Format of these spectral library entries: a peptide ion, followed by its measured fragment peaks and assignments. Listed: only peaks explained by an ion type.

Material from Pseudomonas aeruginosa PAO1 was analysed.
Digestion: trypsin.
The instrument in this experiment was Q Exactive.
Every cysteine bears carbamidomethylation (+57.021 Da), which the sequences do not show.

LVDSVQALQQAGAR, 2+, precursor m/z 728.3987
	175.119=177 [y1]
	185.165=616 [a2]
	187.107=24 [int(SV)]
	200.102=48 [int(QA)]
	203.066=90 [int(DS)]
	213.159=333 [b2]
	215.103=49 [int(VD)]
	228.134=72 [int(VQ)]
	284.124=291 [int(VDS-H2O)]
	302.134=145 [int(VDS)]
	303.177=164 [y3]
	313.189=77 [int(QAL)]
	315.166=23 [int(SVQ)]
	328.187=212 [b3]
	374.214=291 [y4]
	397.207=279 [b4-H2O]
	415.218=196 [b4]
	430.194=39 [int(DSVQ)]
	485.246=59 [y5-NH3]
	486.292=62 [a5]
	496.275=78 [b5-H2O]
	502.273=171 [y5]
	514.285=47 [b5]
	613.304=84 [y6-NH3]
	630.330=382 [y6]
	743.414=425 [y7]
	814.451=716 [y8]
	925.487=212 [y9-NH3]
	942.510=999 [y9]
	1041.573=234 [y10]
	1128.608=197 [y11]
	1226.601=75 [y12-NH3]
	1243.636=531 [y12]
How sure: 0.99

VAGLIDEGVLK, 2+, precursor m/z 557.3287
	171.112=371 [b2]
	228.134=888 [b3]
	260.196=218 [y2]
	313.223=259 [a4]
	341.218=999 [b4]
	545.332=332 [y5]
	660.359=326 [y6]
	943.548=763 [y9]
	1014.569=272 [y10]
How sure: 0.99

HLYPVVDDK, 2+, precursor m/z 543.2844
	169.133=145 [int(PV-CO)]
	197.128=199 [int(PV)]
	223.155=991 [a2]
	233.127=39 [int(YP-CO)]
	244.129=36 [y2-H2O]
	245.114=41 [y2-NH3]
	251.150=999 [b2]
	261.123=108 [int(YP)]
	262.139=697 [y2]
	296.197=113 [int(PVV)]
	360.192=164 [int(YPV)]
	377.167=348 [y3]
	396.202=887 [b3-H2O]
	411.222=213 [int(PVVD)]
	414.215=373 [b3]
	476.236=265 [y4]
	526.251=132 [int(PVVDD)]
	610.335=96 [b5]
	672.356=468 [y6]
	709.401=41 [b6]
	817.406=64 [y7-H2O]
	835.418=401 [y7]
	948.502=129 [y8]
How sure: 0.99